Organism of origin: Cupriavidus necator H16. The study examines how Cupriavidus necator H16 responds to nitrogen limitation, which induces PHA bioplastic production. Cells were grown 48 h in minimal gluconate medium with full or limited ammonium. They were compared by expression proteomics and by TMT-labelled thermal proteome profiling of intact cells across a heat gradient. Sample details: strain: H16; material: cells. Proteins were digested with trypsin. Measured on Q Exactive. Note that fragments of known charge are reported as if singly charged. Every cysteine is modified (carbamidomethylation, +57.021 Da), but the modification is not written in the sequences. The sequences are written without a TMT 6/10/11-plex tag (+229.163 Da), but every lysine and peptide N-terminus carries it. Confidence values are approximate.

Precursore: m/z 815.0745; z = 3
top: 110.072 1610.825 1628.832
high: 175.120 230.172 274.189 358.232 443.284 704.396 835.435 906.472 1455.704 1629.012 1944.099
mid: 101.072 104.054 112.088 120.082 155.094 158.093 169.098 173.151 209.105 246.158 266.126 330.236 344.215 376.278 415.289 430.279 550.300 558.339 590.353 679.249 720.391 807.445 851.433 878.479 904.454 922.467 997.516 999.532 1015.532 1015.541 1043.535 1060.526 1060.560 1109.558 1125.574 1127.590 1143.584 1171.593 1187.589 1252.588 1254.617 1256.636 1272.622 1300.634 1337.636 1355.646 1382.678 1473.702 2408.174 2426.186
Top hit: NVFNM(ox)AHQEQGQQQQALAR
Posterior probability: 0.95
Close rivals: NVFNMAH(ox)QEQGQQQQALAR [0.05]
Modified residues: oxidation on M5
Formula: C99[13C]4H164N33[15N]O33S
Calculated mass: 2442.2025 Da
Precursor mass error: -0.4 ppm
Matched intensity: 38%
Bond coverage: 13 of 18
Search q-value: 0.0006
From protein: Flavohemoprotein (hmp, P39662)
Organism: Cupriavidus necator
Precursor neutral mass: 2442.202 Da
Residues the ladder does not order: H7-Q8, G11-Q14, A16-L17
Interpreted peaks (top candidate): 175.120: y1 | 246.158: y2 | 430.279: y4 | 558.339: y5 | 999.532: y9 | 1127.590: y10 | 1256.636: y11 | 344.215: b1 | 443.284: b2 | 590.353: b3 | 704.396: b4 | 851.433: b5 | 922.467: b6 | 1187.589: b8 | 158.093: y1-NH3 | 904.454: b6-H2O | 415.289: a2 | 101.072: imm. Q | 104.054: imm. M | 110.072: imm. H | 112.088: imm. R-NH3 | 120.082: imm. F | 230.172: whole tag